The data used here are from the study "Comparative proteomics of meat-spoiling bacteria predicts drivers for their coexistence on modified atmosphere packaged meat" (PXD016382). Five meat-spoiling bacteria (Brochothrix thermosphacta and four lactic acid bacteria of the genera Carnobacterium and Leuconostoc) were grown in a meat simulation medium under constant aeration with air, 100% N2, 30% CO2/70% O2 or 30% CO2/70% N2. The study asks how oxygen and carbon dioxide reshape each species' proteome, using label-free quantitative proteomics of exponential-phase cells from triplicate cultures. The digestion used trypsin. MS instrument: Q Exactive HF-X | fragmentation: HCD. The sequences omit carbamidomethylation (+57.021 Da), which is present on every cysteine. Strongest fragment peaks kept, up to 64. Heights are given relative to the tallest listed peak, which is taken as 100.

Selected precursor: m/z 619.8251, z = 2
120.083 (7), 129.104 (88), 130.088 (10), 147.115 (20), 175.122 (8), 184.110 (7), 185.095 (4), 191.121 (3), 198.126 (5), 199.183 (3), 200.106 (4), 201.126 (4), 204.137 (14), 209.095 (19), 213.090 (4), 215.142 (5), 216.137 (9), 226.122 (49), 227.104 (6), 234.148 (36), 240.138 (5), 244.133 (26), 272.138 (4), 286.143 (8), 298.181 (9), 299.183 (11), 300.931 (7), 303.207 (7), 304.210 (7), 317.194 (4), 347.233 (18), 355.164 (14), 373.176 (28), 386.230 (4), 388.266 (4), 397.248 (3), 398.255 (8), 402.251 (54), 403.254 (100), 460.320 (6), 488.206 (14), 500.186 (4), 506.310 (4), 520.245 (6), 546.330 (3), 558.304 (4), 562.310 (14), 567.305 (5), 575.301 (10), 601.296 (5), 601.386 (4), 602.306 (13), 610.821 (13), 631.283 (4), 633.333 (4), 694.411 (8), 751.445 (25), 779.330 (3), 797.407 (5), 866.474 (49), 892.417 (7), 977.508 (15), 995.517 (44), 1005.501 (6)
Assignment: DKEN(deam)GSFLLSK
Confidence: very strong
PTMs: deamidation on N4
Chemical formula: C54H87N13O20
Precursor mass error: +13.4 ppm
Bond coverage: 8 of 10
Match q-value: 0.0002
Fragment annotation:
- y1, 147.12
- y2, 234.15
- y3, 347.23
- y4, 460.32
- y7, 751.45
- y8, 866.47
- y9, 995.52
- y10++, 562.31
- b2, 244.13
- b3, 373.18
- b4, 488.21
- b7, 779.33
- b8, 892.42
- b9, 1005.50
- y1-H2O, 129.10
- y1-NH3, 130.09
- y9-H2O, 977.51
- b2-H2O, 226.12
- b2-NH3, 227.10
- b3-H2O, 355.16
- a2, 216.14
- parent-H2O++, 610.82
- int. LS, 201.13
- immonium F, 120.08